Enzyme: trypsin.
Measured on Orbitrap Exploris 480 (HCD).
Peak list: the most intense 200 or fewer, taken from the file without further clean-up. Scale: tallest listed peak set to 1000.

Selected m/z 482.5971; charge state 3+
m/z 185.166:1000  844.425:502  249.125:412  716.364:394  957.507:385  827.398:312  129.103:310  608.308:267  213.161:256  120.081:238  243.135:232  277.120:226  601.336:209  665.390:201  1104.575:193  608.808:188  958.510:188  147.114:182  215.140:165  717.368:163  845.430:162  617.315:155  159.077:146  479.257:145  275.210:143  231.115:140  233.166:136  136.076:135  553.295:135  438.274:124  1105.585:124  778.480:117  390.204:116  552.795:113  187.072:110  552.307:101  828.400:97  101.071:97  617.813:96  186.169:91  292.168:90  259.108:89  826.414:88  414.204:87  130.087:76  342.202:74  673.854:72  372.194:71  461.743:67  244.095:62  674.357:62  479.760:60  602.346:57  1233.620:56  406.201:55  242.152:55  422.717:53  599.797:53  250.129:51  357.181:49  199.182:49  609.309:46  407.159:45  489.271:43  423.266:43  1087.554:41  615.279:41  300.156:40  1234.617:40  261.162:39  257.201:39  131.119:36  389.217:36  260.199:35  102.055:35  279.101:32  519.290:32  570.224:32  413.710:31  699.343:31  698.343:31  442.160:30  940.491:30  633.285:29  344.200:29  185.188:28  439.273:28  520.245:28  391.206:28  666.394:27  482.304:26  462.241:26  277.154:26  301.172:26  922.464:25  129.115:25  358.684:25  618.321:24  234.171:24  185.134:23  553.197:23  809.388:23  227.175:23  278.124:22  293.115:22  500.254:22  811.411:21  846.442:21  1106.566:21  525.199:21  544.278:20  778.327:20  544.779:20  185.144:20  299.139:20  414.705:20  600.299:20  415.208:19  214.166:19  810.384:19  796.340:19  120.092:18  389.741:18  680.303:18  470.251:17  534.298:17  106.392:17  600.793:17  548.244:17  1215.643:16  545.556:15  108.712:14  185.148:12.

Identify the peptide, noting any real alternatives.
VIEFLQDYYKK (secure, 99%)

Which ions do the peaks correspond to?
101.071: imm. Q; 102.055: imm. E; 120.081: imm. F; 129.103: y1-H2O; 130.087: y1-NH3; 136.076: imm. Y; 147.114: y1; 185.166: a2; 186.169: a2 13C; 213.161: b2; 214.166: b2 13C; 215.140: internal IE-CO; 233.166: internal FL-CO; 234.171: internal FL-CO 13C; 242.152: internal LQ; 243.135: internal IE; 244.095: internal QD; 249.125: internal EF-CO; 250.129: internal EF-CO 13C; 259.108: internal EF-H2O; 261.162: internal FL; 275.210: y2; 277.120: internal EF; 278.124: internal EF 13C; 279.101: internal DY; 292.168: internal YK; 301.172: y4²⁺; 342.202: b3; 357.181: internal LQD; 358.684: y5²⁺; 372.194: internal IEF-H2O; 389.217: internal FLQ; 390.204: internal IEF; 391.206: internal IEF 13C; 407.159: internal QDY; 413.710: y6-H2O²⁺; 414.204: y6-NH3²⁺; 414.705: y6-NH3²⁺ 13C; 415.208: y6-NH3²⁺ 13C2; 422.717: y6²⁺; 438.274: y3; 439.273: y3 13C; 442.160: internal DYY; 470.251: y7-H2O²⁺; 479.257: y7²⁺; 479.760: y7²⁺ 13C; 489.271: b4; 520.245: internal LQDY; 544.278: y8-NH3²⁺; 544.779: y8-NH3²⁺ 13C; 552.795: y8²⁺; 553.295: y8²⁺ 13C; 570.224: internal QDYY; 601.336: y4; 608.308: y9-H2O²⁺; 608.808: y9-H2O²⁺ 13C; 609.309: y9-H2O²⁺ 13C2; 617.315: y9²⁺; 617.813: y9²⁺ 13C; 673.854: y10²⁺; 674.357: y10²⁺ 13C; 698.343: y5-H2O; 699.343: y5-NH3; 716.364: y5; 717.368: y5 13C; 826.414: y6-H2O; 827.398: y6-NH3; 828.400: y6-NH3 13C; 844.425: y6; 845.430: y6 13C; 940.491: y7-NH3; 957.507: y7; 958.510: y7 13C; 1087.554: y8-NH3; 1104.575: y8; 1105.585: y8 13C; 1233.620: y9; 1234.617: y9 13C

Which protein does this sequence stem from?
Sulfurtransferase TusE (C3Y92_13645, A0A4P6HS79, Solidesulfovibrio carbinolicus), residues 49 to 59.

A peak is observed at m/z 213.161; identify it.
It is b2 at m/z 213.161: the first 2 residues (VI), charge 1+.

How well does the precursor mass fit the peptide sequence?
Since the calculated m/z is 482.5940, the error works out to +6.4 ppm.